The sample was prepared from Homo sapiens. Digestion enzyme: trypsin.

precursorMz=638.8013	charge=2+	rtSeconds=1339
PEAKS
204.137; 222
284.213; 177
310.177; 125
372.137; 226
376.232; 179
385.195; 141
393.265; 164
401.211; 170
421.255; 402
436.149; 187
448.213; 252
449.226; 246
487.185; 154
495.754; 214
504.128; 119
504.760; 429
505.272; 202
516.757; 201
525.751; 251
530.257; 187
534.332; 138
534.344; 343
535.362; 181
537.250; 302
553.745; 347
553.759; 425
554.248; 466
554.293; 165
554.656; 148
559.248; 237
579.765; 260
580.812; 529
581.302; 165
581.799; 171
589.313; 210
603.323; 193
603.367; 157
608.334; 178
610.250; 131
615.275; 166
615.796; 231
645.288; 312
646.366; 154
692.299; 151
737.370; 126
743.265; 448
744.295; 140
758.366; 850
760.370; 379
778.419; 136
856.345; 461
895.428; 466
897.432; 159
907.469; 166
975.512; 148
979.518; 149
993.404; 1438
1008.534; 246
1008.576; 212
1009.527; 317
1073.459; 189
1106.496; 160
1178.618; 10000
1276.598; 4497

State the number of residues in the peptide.
It contains 11 residues.

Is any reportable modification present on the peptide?
Yes, this peptide has phosphorylation on S9.

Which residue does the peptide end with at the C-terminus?
Lysine (K).

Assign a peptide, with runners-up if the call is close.
AVIHIDEQS[Phospho]GK, almost certain

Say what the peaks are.
204.137	y2
372.137	y6++
393.265	a4
401.211	y4-H3PO4
421.255	b4
448.213	y8-H3PO4++
504.760	y9-H3PO4++
516.757	b10-H3PO4++
530.257	y5-H3PO4
534.344	b5
537.250	b9++
553.745	y9++
554.248	y9++ M+1
554.293	y10-H3PO4++
645.288	y6-H3PO4
743.265	y6
758.366	y7-H3PO4
778.419	b7
856.345	y7
895.428	y8-H3PO4
975.512	b9-H3PO4
993.404	y8
1008.534	y9-H3PO4
1073.459	b9
1106.496	y9
1276.598	parent

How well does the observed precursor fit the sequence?
m/z (calc) = 638.8003; error = +1.6 ppm.

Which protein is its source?
DNA-directed RNA polymerase III subunit RPC1 (POLR3A, O14802), residues 1210 to 1220.

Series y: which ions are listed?
y2, y6, y7, y8 and y9.